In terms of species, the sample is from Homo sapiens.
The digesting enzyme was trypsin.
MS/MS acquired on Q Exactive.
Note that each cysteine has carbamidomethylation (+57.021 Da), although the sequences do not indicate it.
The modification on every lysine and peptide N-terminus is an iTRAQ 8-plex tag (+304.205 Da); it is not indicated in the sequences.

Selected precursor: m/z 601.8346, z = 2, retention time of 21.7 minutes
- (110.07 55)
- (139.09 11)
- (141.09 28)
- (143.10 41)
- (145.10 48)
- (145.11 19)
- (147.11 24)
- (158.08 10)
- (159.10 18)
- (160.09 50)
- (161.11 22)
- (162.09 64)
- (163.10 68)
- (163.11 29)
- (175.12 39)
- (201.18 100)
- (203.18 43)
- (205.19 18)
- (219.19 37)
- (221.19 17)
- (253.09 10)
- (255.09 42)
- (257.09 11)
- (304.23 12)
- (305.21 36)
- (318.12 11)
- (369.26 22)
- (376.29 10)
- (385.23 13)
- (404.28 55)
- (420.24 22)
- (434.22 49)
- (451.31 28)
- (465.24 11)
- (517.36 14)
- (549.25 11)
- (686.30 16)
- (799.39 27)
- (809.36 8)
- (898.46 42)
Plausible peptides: {"VIHDVCR": "99%"}
Mods: only the fixed ones
Chemical formula: C44[13C]7H87N16[15N]O14S
Calculated mass: 1201.6544 Da
Matched intensity: 26%
Backbone bonds with an ion: 5 of 6
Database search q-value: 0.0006
Source protein: Fibrillin-1 (FBN1, P35555)
Residues: 2408-2414
Neutral mass: 1201.655 Da
Order taken from the database: V5-C6
Assignments:
- 110.07: immonium H
- 175.12: y1
- 318.12: y2-NH3
- 376.29: a1
- 385.23: b4^2+
- 404.28: b1
- 434.22: y3
- 465.24: int(IHDV)
- 517.36: b2
- 549.25: y4
- 686.30: y5
- 799.39: y6